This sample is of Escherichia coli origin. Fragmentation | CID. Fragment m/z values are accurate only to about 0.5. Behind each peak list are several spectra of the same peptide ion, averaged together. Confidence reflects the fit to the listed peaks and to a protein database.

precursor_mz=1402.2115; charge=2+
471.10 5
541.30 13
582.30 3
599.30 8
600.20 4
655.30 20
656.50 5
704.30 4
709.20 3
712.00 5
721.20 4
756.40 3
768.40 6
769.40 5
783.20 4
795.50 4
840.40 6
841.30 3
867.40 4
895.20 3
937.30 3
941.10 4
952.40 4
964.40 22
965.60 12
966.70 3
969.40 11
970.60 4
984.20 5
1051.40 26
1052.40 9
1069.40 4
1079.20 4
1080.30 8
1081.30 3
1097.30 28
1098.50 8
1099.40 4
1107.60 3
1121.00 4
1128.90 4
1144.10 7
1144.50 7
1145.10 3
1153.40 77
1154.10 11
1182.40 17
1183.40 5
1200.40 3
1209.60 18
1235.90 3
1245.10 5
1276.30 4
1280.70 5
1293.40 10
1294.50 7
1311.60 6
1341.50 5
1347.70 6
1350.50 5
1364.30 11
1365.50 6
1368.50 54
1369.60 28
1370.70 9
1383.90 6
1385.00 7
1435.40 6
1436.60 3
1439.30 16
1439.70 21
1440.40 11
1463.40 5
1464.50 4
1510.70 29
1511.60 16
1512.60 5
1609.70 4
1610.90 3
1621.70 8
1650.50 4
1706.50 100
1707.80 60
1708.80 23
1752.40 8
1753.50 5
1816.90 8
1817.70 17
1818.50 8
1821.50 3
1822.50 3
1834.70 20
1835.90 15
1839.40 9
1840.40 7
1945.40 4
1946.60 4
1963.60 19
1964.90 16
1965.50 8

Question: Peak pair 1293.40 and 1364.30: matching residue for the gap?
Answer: Delta = 70.90; match: alanine (A) (residue mass 71.04).

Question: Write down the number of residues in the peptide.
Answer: It contains 26 residues.

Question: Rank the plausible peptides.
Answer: WQALPMLEQPVAAGEMSPVINPAEPK
Assignment confidence: confident

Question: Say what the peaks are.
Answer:
  541.30 y5
  655.30 y6 +N
  768.40 y7 +I
  867.40 y8 +V
  964.40 y9 +P
  1051.40 y10 +S
  1182.40 y11 +M
  1311.60 y12 +E
  1368.50 y13 +G
  1439.70 y14 +A
  1510.70 y15 +A
  1609.70 y16 +V
  1706.50 y17 +P
  1834.70 y18 +Q
  1963.60 y19 +E
  1153.40 y22²⁺ +PML
  1209.60 y23²⁺ +L
  1245.10 y24²⁺ +A
  840.40 b7
  969.40 b8 +E
  1097.30 b9 +Q
  1293.40 b11 +PV
  1364.30 b12 +A
  1621.70 b15 +AGE
  1350.50 y13-H2O
  1817.70 y18-NH3
  709.20 b6-H2O
  952.40 b8-NH3
  1079.20 b9-H2O
  1080.30 b9-NH3
  471.10 a4
  1069.40 a9
  841.30 b7 M+1
  965.60 y9 M+1
  970.60 b8 M+1
  1052.40 y10 M+1
  1081.30 b9-NH3 M+1
  1098.50 b9 M+1
  1183.40 y11 M+1
  1365.50 b12 M+1
  1369.60 y13 M+1
  1511.60 y15 M+1
  1818.50 y18-NH3 M+1

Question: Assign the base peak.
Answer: m/z 1706.50, ion y17, the last 17 residues (PVAAGEMSPVINPAEPK), charge 1+.

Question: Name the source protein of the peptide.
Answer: Bifunctional protein PutA (putA, P09546), residues 645 to 670.

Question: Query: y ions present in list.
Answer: y5, y6, y7, y8, y9, y10, y11, y12, y13, y14, y15, y16, y17, y18, y19, y22, y23 and y24.